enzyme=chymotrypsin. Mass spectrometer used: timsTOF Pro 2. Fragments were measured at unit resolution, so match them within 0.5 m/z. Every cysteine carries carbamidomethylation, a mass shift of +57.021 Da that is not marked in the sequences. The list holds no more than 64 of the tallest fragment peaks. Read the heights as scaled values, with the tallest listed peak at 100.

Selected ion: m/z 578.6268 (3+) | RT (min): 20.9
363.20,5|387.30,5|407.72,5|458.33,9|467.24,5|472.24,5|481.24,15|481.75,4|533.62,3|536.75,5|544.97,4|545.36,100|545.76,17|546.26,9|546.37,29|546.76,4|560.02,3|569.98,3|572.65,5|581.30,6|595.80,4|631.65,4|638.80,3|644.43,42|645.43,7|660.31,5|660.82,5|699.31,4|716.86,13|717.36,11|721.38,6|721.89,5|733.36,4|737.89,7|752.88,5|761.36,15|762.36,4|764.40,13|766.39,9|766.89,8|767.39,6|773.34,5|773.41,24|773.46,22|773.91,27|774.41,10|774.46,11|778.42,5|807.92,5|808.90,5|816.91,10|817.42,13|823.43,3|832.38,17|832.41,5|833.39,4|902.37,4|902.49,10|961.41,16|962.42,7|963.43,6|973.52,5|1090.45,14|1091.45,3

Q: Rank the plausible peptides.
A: TSADRETAEEVSARIV
Confidence in the match: near certain

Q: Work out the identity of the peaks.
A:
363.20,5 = unknown|387.30,5 = y3|407.72,5 = unknown|458.33,9 = y4|467.24,5 = unknown|472.24,5 = unknown|481.24,15 = b9++|481.75,4 = unknown|533.62,3 = unknown|536.75,5 = unknown|544.97,4 = unknown|545.36,100 = y5|545.76,17 = b10++|546.26,9 = unknown|546.37,29 = unknown|546.76,4 = unknown|560.02,3 = unknown|569.98,3 = unknown|572.65,5 = unknown|581.30,6 = unknown|595.80,4 = unknown|631.65,4 = unknown|638.80,3 = b12++|644.43,42 = y6|645.43,7 = y6 13C|660.31,5 = b6|660.82,5 = unknown|699.31,4 = unknown|716.86,13 = unknown|717.36,11 = unknown|721.38,6 = unknown|721.89,5 = unknown|733.36,4 = unknown|737.89,7 = y13++|752.88,5 = unknown|761.36,15 = b7|762.36,4 = b7 13C|764.40,13 = y14-H2O++|766.39,9 = unknown|766.89,8 = unknown|767.39,6 = unknown|773.34,5 = unknown|773.41,24 = unknown|773.46,22 = y7|773.91,27 = unknown|774.41,10 = unknown|774.46,11 = unknown|778.42,5 = unknown|807.92,5 = unknown|808.90,5 = unknown|816.91,10 = y15++|817.42,13 = unknown|823.43,3 = unknown|832.38,17 = b8|832.41,5 = unknown|833.39,4 = unknown|902.37,4 = unknown|902.49,10 = y8|961.41,16 = b9|962.42,7 = b9 13C|963.43,6 = unknown|973.52,5 = y9|1090.45,14 = b10|1091.45,3 = b10 13C

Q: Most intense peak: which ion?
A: What appears at m/z 545.36 is y5, namely the last 5 residues (SARIV), charge 1+.